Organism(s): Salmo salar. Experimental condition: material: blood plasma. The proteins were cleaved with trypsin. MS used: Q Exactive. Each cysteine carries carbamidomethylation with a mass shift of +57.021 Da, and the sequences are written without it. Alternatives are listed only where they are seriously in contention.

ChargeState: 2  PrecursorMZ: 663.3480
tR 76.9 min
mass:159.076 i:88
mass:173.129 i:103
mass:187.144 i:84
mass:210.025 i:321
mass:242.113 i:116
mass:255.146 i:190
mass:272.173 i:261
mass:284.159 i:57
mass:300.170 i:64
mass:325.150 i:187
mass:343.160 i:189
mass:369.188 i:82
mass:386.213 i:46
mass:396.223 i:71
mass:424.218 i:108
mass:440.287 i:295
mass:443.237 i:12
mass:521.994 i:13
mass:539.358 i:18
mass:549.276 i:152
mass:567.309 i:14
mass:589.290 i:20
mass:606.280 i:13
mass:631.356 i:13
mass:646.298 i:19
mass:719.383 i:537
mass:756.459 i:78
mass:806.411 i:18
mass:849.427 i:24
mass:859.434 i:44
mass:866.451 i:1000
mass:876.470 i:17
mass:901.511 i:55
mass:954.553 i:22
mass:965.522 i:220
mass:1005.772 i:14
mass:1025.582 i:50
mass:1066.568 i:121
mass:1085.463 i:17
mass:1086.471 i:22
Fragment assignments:
- 272.173: y2
- 386.213: y3
- 549.276: y4
- 719.383: y6
- 866.451: y7
- 965.522: y8
- 1066.568: y9
- 159.076: b2
- 255.146: y2-NH3
- 369.188: y3-NH3
- 849.427: y7-NH3
- 242.113: b3-H2O
- 343.160: b4-H2O
- 589.290: b6-H2O
Proposed sequence: TGTTVFGLYNPR
Estimated probability: 0.99
Mass error: +2.9 ppm
Share of listed intensity explained: 64%
Order not shown by the fragments: T1-G2, G7-L8, P11-R12